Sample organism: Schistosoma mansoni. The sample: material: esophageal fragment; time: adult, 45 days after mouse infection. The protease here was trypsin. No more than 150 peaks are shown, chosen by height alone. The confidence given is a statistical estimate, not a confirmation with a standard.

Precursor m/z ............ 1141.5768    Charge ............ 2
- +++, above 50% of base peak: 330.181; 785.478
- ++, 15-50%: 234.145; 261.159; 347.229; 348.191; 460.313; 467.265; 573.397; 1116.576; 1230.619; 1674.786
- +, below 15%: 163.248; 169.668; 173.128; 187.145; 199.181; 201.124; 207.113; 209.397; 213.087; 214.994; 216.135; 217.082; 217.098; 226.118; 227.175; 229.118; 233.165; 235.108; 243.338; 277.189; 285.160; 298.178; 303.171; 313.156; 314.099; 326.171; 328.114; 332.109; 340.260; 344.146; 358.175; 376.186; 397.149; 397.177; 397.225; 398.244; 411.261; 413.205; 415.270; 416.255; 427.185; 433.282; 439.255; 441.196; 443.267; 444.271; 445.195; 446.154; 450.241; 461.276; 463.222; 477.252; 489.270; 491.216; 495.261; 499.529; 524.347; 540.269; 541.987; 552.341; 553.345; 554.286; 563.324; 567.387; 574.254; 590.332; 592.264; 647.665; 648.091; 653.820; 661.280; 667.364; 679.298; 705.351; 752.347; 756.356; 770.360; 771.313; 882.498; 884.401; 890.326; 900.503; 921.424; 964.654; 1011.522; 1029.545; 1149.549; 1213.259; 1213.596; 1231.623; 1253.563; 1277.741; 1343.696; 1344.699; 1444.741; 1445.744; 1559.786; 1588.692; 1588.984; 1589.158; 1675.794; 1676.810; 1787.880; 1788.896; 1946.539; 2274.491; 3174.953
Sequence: FSLFLDDTLNSEDPDILLSK
ID confidence: 99%
Next best: n/a
Calculated mass: 2281.1366 Da | Matched intensity: 77% | Bond coverage: 15 of 19 | Measured neutral mass: 2281.139 Da | Residues whose order the peaks leave open: F1-S2, L5-D6, P14-D15, S19-K20
Peak annotations: 234.145 y2, 347.229 y3, 460.313 y4, 573.397 y5, 785.478 y7, 900.503 y8, 1029.545 y9, 1116.576 y10, 1230.619 y11, 1343.696 y12, 1444.741 y13, 1559.786 y14, 1787.880 y16, 235.108 b2, 348.191 b3, 495.261 b4, 216.135 y2-H2O, 882.498 y8-H2O, 1213.596 y11-NH3, 217.098 b2-H2O, 330.181 b3-H2O, 477.252 b4-H2O, 590.332 b5-H2O, 921.424 b8-H2O, 1149.549 b10-NH3, 207.113 a2, 467.265 a4, 173.128 int SL-CO, 199.181 int IL-CO, 201.124 int SL, 213.087 int DP, 217.082 int DT, 227.175 int IL, 229.118 int LD, 233.165 int LF-CO, 261.159 int LF, 314.099 int DDT-H2O, 326.171 int PDI, 328.114 int DPD, 332.109 int DDT, 340.260 int ILL, 344.146 int LDD, 376.186 int FLD, 439.255 int PDIL, 441.196 int DPDI, 445.195 int LDDT, 446.154 int NSED, 461.276 int SLFL, 489.270 int LFLD, 491.216 int FLDD, 552.341 int PDILL, 553.345 int PDILL isotope, 1231.623 y11 isotope, 1344.699 y12 isotope, 1445.744 y13 isotope, 1788.896 y16 isotope